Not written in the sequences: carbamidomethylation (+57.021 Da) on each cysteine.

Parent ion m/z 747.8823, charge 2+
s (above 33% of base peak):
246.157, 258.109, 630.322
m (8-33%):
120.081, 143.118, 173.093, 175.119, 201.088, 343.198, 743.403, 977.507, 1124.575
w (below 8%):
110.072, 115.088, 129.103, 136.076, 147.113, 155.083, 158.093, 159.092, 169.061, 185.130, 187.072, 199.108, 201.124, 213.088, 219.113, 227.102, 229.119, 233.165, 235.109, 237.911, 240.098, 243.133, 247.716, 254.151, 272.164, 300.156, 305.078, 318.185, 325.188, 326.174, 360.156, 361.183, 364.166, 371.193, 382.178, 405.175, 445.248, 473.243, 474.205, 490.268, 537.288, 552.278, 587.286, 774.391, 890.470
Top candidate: AEGIFSFLPATN(+0.98)AR, 99%
Mods: deamidation on N12
Monoisotopic mass: 1493.7514 Da
Share of listed intensity explained: 82%
Cleavages seen: 10 of 13
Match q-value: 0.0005
From protein: Mitochondrial outer membrane protein porin (SMACR_05582, A0A8S8ZFN7)
Protein positions: 96-109
Organism: Sordaria macrospora
Measured neutral mass: 1493.750 Da
Order not shown by the fragments: A1-E2, P9-T11
Annotation:
* 246.157 = y2
* 258.109 = b3
* 630.322 = y6
* 120.081 = Imm-F
* 201.088 = b2
* 343.198 = a4
* 1124.575 = y10
* 977.507 = y9
* 175.119 = y1
* 743.403 = y7
* 173.093 = a2
* 890.470 = y8
* 361.183 = y3
* 371.193 = b4
* 300.156 = int(EGI)
* 235.109 = int(FS)
* 187.072 = int(EG)
* 240.098 = b3-18
* 364.166 = int(FSF-18)
* 158.093 = y1-17
* 169.061 = int(EG-18)
* 382.178 = int(FSF)
* 587.286 = b6-18
* 445.248 = int(SFLP)

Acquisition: This one is from Sordaria macrospora. Sample details: material: mycelium, biotin affinity-enriched proteins; medium: Biomalt maize medium. The proteins had been digested by trypsin. Which instrument? Q Exactive HF. Processing: isotope clusters collapsed and converted to charge 1; other peaks left as measured.